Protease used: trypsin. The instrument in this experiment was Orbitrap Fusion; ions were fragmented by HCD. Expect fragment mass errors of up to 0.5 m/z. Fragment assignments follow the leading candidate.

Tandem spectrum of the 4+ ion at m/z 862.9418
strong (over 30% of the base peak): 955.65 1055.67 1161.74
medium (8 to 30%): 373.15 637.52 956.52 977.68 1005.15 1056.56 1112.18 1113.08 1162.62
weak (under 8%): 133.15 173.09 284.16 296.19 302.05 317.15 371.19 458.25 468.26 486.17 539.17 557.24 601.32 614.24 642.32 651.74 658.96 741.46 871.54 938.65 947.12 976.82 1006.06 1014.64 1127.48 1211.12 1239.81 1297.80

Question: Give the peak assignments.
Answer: 173.09 b2, 284.16 b3-H2O, 302.05 b3, 317.15 y3, 373.15 b4, 458.25 a5, 468.26 b5-H2O, 486.17 b5, 539.17 b6-H2O, 557.24 b6, 601.32 y11 2+, 614.24 b7, 637.52 y17 3+, 658.96 y12 2+, 871.54 y15 2+, 955.65 y17 2+, 1005.15 y18 2+, 1055.67 y19 2+, 1112.18 y20 2+, 1127.48 b12, 1161.74 y21 2+, 1211.12 y22 2+, 1239.81 y23 2+

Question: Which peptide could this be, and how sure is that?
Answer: ATEALAGELDGVVITVPAYFDDAQRQGTKDAAR
Match confidence: 99%

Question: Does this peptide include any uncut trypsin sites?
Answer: missed=2; after R25 and K29.

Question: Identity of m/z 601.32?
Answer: It is y11 2+ at m/z 601.32: the last 11 residues (AQRQGTKDAAR), charge 2+.

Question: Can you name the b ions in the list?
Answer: b2, b3, b4, b5, b6, b7 and b12.

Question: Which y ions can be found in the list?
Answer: y3, y11, y12, y15, y17, y18, y19, y20, y21, y22 and y23.